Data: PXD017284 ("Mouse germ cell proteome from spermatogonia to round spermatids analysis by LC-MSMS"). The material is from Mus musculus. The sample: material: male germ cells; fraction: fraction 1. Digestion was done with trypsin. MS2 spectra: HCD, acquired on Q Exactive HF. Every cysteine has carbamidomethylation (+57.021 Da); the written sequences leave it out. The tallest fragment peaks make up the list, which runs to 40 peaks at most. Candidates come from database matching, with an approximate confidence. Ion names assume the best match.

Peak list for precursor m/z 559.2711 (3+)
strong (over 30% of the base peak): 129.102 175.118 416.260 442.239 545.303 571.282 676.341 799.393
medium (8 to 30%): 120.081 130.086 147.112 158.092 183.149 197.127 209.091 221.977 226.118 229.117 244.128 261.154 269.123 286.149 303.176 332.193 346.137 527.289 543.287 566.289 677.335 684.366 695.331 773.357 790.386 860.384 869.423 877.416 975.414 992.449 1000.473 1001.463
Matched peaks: y1 +R at 175.118; y2 +Q at 303.176; y3 +L at 416.260; y4 +E at 545.303; y5 +M at 676.341; y6 +N at 790.386; y7 +S at 877.416; y8 +D at 992.449; b4 at 442.239; b5 +E at 571.282; b6 +L at 684.366; b7 +D at 799.393; b9 +SN at 1000.473; y1-NH3 at 158.092; y4-H2O at 527.289; y6-NH3 at 773.357; y7-NH3 at 860.384; y8-NH3 at 975.414; a5 at 543.287; int. LD at 229.117
Sequence: RIGDELDSNMELQR
Est. probability: 99%
Molecular formula: C67H114N22O26S | Monoisotopic mass: 1674.7995 Da | Precursor mass error: -4.8 ppm | Explained intensity: 63% | Cleavages seen: 10 of 13 | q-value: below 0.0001 | Source protein: Apoptosis regulator BAX (Bax, Q07813) | Residues: 65-78 | Measured neutral mass: 1674.791 Da | Stretches of unproven order: R1-D4